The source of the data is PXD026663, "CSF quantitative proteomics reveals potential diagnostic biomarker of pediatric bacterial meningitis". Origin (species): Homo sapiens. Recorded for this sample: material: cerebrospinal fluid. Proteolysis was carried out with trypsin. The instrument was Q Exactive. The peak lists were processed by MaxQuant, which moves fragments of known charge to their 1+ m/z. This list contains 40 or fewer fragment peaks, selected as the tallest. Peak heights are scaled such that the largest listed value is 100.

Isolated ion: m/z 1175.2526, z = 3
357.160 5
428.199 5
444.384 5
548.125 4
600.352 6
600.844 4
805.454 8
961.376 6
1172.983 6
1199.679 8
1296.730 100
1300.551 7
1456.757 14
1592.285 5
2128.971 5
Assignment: C(+57.02)TEEGKWSPELPVC(+57.02)APIIC(+57.02)PPPSIPTFATLR, low
Precursor neutral mass: 3522.736 Da
Marked peaks:
357.160 5 internal PVC(+57.02)
428.199 5 internal PVC(+57.02)A
444.384 5 unknown
548.125 4 unknown
600.352 6 y11(2+)
600.844 4 unknown
805.454 8 y7
961.376 6 b8-NH3
1172.983 6 unknown
1199.679 8 y11
1296.730 100 y12
1300.551 7 b11-NH3
1456.757 14 y13
1592.285 5 unknown
2128.971 5 unknown